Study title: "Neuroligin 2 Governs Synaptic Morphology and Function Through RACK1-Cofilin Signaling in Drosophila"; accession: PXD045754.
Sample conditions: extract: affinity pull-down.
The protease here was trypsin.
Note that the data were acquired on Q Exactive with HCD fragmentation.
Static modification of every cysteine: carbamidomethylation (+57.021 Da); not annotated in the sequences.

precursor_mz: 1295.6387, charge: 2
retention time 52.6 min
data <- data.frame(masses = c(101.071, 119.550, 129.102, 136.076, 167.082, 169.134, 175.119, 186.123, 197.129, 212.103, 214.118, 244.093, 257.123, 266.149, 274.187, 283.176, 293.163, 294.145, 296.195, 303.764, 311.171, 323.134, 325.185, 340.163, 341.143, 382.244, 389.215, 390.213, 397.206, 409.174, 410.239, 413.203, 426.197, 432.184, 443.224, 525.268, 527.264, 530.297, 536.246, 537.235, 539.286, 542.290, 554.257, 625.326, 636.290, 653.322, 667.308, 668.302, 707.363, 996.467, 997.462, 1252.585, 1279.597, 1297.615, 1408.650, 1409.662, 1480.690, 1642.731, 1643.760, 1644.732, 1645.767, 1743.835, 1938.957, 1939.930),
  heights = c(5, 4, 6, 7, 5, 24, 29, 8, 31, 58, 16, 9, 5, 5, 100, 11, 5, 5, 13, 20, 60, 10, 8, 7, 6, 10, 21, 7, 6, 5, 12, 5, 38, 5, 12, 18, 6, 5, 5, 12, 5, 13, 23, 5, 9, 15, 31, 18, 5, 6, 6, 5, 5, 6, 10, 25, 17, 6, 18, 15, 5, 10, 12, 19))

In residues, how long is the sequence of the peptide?
The peptide is 23 residues long.

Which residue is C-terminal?
Arginine, symbol R.

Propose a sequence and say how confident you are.
VPNVDQPVVYAPVSELTDYDDVR
Assignment confidence: near certain

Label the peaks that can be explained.
imm. Q (101.071), imm. Y (136.076), a2 (169.134), y1 (175.119), int(NV-28) (186.123), b2 (197.129), int(PN) (212.103), int(NV) (214.118), int(DQ) (244.093), y2 (274.187), a3 (283.176), b3-18 (293.163), b3-17 (294.145), int(PVV) (296.195), b3 (311.171), int(QPV) (325.185), int(DQP) (341.143), a4 (382.244), y3 (389.215), b4 (410.239), int(PVSE) (413.203), int(PNVD) (426.197), b5 (525.268), int(PVVYA) (530.297), int(PNVDQ) (554.257), b6-17 (636.290), b6 (653.322), y5 (667.308), y8 (996.467), y8 13C (997.462), y12 (1408.650)

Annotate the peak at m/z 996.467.
Identity of m/z 996.467: y8 - the last 8 residues (LTDYDDVR), charge 1+.